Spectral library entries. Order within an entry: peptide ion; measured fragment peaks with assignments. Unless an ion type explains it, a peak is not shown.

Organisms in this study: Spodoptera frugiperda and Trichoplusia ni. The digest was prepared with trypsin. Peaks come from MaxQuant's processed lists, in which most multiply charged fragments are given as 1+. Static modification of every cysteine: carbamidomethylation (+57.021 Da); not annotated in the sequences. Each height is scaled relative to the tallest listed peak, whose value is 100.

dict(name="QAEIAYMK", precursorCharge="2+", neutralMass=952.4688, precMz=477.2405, mz_values=[129.10,130.09,136.08,147.11,172.11,182.09,183.08,278.15,311.13,312.12,314.17,348.19,424.22,425.20,441.22,495.26,496.24,512.25,625.34,658.31,736.37], intensity_values=[97,55,45,100,7,13,13,32,11,7,6,6,8,45,14,24,21,24,8,11,5], label=["y1-H2O+","y1-NH3+","Imm-Y","y1+","a2+","b2-H2O+","b2-NH3+","y2+","b3-H2O+","b3-NH3+","internal AEI","internal IAY","b4-H2O+","b4-NH3+","y3+","b5-H2O+","b5-NH3+","y4+","y5+","b6-H2O+","y6-H2O+"])
Match confidence: 0.99

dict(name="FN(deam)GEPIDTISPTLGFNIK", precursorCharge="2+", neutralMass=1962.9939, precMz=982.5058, mz_values=[120.08,129.10,130.09,147.11,260.20,263.10,284.09,302.10,319.14,320.12,326.17,357.21,374.24,421.17,427.22,449.17,521.31,578.33,691.41,889.51,976.55,1089.64,1190.68,1305.71,1515.84], intensity_values=[90,19,15,29,15,13,11,69,11,16,64,12,27,30,31,33,13,45,20,84,100,22,30,38,35], label=["Imm-F","y1-H2O+","y1-NH3+","y1+","y2+","b2+","internal N(deam)GE-H2O","internal N(deam)GE","internal GFN","b3+","internal PID","y3-NH3+","y3+","a4+","internal PIDT","b4+","y4+","y5+","y6+","y8+","y9+","y10+","y11+","y12+","y14+"])
Match confidence: 0.98

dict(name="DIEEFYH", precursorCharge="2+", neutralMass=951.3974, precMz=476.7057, mz_values=[110.07,120.08,136.08,156.08,201.12,229.12,231.10,241.08,249.12,259.09,277.12,301.13,319.14,388.15,406.16,466.21,577.24,595.25,706.28,724.29], intensity_values=[26,16,11,61,100,5,2,3,1,12,2,6,16,3,4,4,2,2,3,4], label=["Imm-H","Imm-F","Imm-Y","y1+","a2+","b2+","internal EE-CO","internal EE-H2O","internal EF-CO","internal EE","internal EF","y2-H2O+","y2+","internal EEF-H2O","internal EEF","y3+","y4-H2O+","y4+","y5-H2O+","y5+"])
Match confidence: 0.98

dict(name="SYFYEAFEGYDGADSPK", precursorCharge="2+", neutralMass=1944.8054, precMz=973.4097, mz_values=[120.08,129.10,130.09,136.08,147.11,219.11,223.11,226.15,244.17,251.10,265.12,277.12,283.14,293.11,311.14,331.20,334.14,348.15,364.15,380.16,398.17,428.21,440.18,446.23,517.26,574.28,689.31,852.38,909.40,1020.42,1038.44,1185.51,1256.54,1385.59,1548.65], intensity_values=[100,14,6,60,17,5,88,9,40,91,9,9,56,28,36,43,7,6,17,13,45,7,14,17,7,58,24,13,60,12,31,40,45,19,11], label=["Imm-F","y1-H2O+","y1-NH3+","Imm-Y","y1+","internal AF","a2+","y2-H2O+","y2+","b2+","internal YE-CO","internal FE","internal YF-CO","internal YE","internal YF","y3+","internal FEG","internal EAF","internal YEA","b3-H2O+","b3+","y4-H2O+","internal FYE","y4+","y5+","y6+","y7+","y8+","y9+","y10-H2O+","y10+","y11+","y12+","y13+","y14+"])
Match confidence: 0.99

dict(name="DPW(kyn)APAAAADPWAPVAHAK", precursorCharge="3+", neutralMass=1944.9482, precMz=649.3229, mz_values=[110.07,129.10,130.09,147.11,159.09,185.09,213.09,218.15,240.13,258.11,311.17,355.21,359.17,382.21,403.16,405.22,426.24,446.20,474.20,476.26,488.77,497.24,622.37,642.29,693.40,713.32,784.36,879.48,970.42,976.53], intensity_values=[40,37,17,38,37,25,16,13,25,28,20,24,13,12,36,15,25,16,27,25,10,40,100,11,50,28,19,22,10,35], label=["Imm-H","y1-H2O+","y1-NH3+","y1+","Imm-W","a2+","b2+","y2+","internal APA","internal AAD","internal APAA","y3+","internal PW(kyn)A","internal PAAAA","b3+","internal PVAH","y4+","a4+","b4+","internal PVAHA","y9++","internal PAAAAD","y6+","b6+","y7+","b7+","b8+","y8+","b10+","y9+"])
Match confidence: 0.90